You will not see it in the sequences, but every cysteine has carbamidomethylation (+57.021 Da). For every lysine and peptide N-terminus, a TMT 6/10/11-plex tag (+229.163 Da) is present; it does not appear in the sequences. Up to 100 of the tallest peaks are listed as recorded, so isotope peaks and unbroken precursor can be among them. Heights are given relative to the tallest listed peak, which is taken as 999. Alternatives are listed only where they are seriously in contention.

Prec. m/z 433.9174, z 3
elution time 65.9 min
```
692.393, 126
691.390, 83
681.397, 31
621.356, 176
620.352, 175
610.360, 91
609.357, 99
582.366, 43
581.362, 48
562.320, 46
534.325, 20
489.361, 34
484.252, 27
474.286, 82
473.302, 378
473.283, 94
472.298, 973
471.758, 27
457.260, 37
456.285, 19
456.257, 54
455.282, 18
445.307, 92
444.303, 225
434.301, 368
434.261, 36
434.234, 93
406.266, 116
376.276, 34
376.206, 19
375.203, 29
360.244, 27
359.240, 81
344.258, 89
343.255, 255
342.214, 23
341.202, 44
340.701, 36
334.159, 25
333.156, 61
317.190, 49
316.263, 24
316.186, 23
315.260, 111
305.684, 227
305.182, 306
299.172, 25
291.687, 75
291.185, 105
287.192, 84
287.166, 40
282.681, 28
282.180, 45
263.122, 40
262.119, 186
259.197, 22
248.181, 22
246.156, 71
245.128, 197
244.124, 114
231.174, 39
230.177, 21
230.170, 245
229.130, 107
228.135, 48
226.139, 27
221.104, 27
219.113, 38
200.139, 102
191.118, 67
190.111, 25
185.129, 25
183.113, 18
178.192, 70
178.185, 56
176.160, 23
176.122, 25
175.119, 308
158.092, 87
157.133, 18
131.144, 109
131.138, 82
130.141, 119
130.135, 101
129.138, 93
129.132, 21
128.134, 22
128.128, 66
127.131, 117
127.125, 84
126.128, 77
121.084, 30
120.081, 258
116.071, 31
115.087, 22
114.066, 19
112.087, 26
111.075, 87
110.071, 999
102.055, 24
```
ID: LEHAFNIAR
Confidence in the match: 99%
Modifications: only the fixed ones; Formula: C56[13C]4H95N16[15N]O15; Monoisotopic mass: 1298.7298 Da; Precursor error: +0.4 ppm; Matched intensity: 73%; Bonds covered: 8 of 8; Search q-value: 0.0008; Protein match: Dystrophin (DMD, P11532); Measured neutral mass: 1298.730 Da
Peak identities: 102.055: Imm-E, 110.071: Imm-H, 111.075: Imm-H 13C, 112.087: Imm-R-NH3, 120.081: Imm-F, 121.084: Imm-F 13C, 126.128: reporter ion, 127.125: reporter ion, 127.131: reporter ion, 128.128: reporter ion, 128.134: reporter ion, 129.132: reporter ion, 129.138: reporter ion, 130.135: reporter ion, 130.141: reporter ion, 131.138: reporter ion, 131.144: reporter ion, 157.133: internal-IA-CO, 158.092: y1-NH3, 175.119: y1, 176.122: y1 13C, 185.129: internal-IA, 191.118: internal-AF-CO, 200.139: internal-NI-CO, 219.113: internal-AF, 228.135: internal-NI, 229.130: y2-NH3, 230.170: cleaved tag, 231.174: cleaved tag 13C, 246.156: y2, 262.119: internal-FN, 263.122: internal-FN 13C, 299.172: internal-NIA, 305.182: b3^2+, 305.684: b3^2+ 13C, 315.260: a1, 316.263: a1 13C, 333.156: internal-AFN, 334.159: internal-AFN 13C, 340.701: b4^2+, 342.214: y3-NH3, 343.255: b1, 344.258: b1 13C, 359.240: y3, 360.244: y3 13C, 375.203: internal-FNI, 444.303: a2, 445.307: a2 13C, 456.257: y4-NH3, 472.298: b2, 473.283: y4, 473.302: b2 13C, 581.362: a3, 609.357: b3, 620.352: y5, 691.390: y6

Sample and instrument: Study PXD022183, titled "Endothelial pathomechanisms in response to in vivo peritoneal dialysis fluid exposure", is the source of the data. Origin (species): Homo sapiens. Proteins were subjected to digestion with trypsin. How were the spectra acquired? On Q Exactive, using HCD.